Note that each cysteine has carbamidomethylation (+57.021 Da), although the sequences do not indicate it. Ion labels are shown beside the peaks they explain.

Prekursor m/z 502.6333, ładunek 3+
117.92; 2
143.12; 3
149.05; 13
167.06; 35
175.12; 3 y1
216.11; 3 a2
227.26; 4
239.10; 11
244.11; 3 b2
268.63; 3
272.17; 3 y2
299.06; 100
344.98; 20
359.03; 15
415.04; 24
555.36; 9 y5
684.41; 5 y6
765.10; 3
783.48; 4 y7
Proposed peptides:
1. GWAVVPLVEGLLPR [very likely, 90%]
Modified residues: none; Molecular formula: C72H116N18O17; Calculated mass: 1504.8766 Da; Precursor error: +1.0 ppm; Intensity explained: 11%; Bonds covered: 6 of 13; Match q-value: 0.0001; Protein's organism: Paracoccus denitrificans; Neutral mass: 1504.878 Da

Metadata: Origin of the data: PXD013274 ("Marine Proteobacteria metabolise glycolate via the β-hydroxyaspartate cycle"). Derived from Paracoccus denitrificans PD1222. The study asks how marine Proteobacteria assimilate glyoxylate derived from glycolate, and proposes the β-hydroxyaspartate cycle. The proteome of Paracoccus denitrificans grown on glycolate was compared with growth on succinate, with four replicate cultures per carbon source. Conditions of this sample: strain: PD1222; material: cells; time: mid-exponential phase; extract: SDS lysate, tryptic peptides (SP3). Enzyme: trypsin. Instrument used: Q Exactive.